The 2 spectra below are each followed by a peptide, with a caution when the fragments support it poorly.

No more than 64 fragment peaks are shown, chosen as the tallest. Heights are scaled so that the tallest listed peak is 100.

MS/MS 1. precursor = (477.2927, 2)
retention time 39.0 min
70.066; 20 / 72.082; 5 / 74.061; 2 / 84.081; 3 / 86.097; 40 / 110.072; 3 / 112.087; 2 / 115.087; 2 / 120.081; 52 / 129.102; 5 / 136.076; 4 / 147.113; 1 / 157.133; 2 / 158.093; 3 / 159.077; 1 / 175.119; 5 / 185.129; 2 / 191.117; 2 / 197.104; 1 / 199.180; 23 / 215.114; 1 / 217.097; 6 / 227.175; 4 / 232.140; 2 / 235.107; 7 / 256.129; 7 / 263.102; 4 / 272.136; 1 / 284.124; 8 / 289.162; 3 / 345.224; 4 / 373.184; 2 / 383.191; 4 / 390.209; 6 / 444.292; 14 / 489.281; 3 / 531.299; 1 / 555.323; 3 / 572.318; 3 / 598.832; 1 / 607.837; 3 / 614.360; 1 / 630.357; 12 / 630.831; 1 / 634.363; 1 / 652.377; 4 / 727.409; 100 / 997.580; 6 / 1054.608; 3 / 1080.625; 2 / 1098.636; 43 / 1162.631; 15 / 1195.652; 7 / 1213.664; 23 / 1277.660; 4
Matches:
- LIPE[+57.0215]VIGR - 90%
Monoisotopic mass: 952.5706 Da; Precursor error: +0.3 ppm; Bonds covered: 6 of 7; Precursor neutral mass: 952.571 Da
Explained peaks: 70.066 is immonium P, 72.082 is immonium V, 86.097 is immonium L/I, 112.087 is immonium R-NH3, 158.093 is y1-NH3+, 175.119 is y1+, 199.180 is a2+, 215.114 is y2-NH3+, 227.175 is b2+, 232.140 is y2+, 256.129 is PE[+57.0215]-CO internal, 284.124 is PE[+57.0215] internal, 345.224 is y3+, 383.191 is PE[+57.0215]V internal, 444.292 is y4+, 630.357 is y5+, 727.409 is y6+

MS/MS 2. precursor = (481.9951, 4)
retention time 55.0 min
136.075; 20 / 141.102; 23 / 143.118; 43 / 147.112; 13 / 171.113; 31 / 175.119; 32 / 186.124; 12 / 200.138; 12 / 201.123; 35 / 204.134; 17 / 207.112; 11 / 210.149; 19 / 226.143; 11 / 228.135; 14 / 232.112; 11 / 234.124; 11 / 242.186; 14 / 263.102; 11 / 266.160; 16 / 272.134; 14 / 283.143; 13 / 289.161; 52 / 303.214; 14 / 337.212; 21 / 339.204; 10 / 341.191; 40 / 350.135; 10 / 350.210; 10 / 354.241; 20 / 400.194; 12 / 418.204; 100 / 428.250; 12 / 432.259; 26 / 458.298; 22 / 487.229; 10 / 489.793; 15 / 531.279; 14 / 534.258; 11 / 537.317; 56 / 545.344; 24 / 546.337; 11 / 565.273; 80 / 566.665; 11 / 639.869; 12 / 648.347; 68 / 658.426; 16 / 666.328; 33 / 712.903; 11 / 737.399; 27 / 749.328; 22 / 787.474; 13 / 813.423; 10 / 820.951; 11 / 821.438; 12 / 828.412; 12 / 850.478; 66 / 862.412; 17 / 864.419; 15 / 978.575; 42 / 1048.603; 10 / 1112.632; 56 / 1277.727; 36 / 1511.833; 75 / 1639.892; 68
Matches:
- K[+57.0215]DWFDIKAPTTFENR - 55%
- [+57.0215]-KDWFDIKAPTTFENR - 25%
- KD[+57.0215]WFDIKAPTTFENR - 10%
Precursor neutral mass: 1923.951 Da
Explained peaks under the best match: 175.119 is y1+, 272.134 is y2-NH3+, 283.143 is y4++, 289.161 is y2+, 400.194 is y3-H2O+, 418.204 is y3+, 428.250 is DIKA internal, 487.229 is b3+, 531.279 is b8++, 565.273 is y4+, 666.328 is y5+, 749.328 is b5+, 862.412 is b6+, 864.419 is y7+

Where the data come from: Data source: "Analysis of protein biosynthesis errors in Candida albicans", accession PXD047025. Sample from Candida albicans. Recorded for this sample: strain: T0; genotype: wild type; material: cells; medium: YPD; time: exponential phase (OD 1.0-1.5). Proteolytic enzyme: trypsin. Note that the instrument was Q Exactive.